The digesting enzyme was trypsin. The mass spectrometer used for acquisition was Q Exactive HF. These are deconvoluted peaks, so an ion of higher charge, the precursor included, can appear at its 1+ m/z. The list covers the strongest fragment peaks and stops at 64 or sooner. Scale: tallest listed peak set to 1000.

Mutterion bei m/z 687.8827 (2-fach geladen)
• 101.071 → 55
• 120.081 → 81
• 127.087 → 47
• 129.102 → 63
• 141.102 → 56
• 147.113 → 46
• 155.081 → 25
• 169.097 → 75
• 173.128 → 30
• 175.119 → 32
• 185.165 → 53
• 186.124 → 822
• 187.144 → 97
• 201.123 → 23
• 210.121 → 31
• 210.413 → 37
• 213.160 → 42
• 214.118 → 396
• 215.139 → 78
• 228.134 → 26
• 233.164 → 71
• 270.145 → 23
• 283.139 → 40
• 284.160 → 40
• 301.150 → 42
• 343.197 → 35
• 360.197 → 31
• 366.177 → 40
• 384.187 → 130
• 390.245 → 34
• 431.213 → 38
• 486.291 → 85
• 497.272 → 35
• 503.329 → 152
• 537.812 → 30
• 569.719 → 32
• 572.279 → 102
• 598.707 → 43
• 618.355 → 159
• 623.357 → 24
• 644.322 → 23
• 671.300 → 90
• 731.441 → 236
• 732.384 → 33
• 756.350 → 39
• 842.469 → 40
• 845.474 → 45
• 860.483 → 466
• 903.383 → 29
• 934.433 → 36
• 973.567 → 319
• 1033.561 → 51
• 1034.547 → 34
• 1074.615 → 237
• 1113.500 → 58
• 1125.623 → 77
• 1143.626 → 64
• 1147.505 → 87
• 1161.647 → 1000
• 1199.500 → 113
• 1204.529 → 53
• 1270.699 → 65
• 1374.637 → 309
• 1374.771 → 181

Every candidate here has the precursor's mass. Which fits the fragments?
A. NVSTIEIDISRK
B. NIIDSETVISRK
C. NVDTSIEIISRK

A
The matched b and y ions number 13 for A, 5 for B and 5 for C.

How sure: near certain
Fragment matches: 147.113: y_1+ +K; 390.245: y_3+ +SR; 503.329: y_4+ +I; 618.355: y_5+ +D; 731.441: y_6+ +I; 860.483: y_7+ +E; 973.567: y_8+ +I; 1074.615: y_9+ +T; 537.812: y_9++; 1161.647: y_10+ +S; 214.118: b_2+ +NV; 301.150: b_3+ +S; 644.322: b_6+ +TIE; 129.102: y_1-H2O+; 842.469: y_7-H2O+; 1143.626: y_10-H2O+; 283.139: b_3-H2O+; 384.187: b_4-H2O+; 497.272: b_5-H2O+; 186.124: a_2+; 173.128: int. IS-CO; 187.144: int. TI-CO; 201.123: int. IS; 215.139: int. TI; 431.213: int. STIE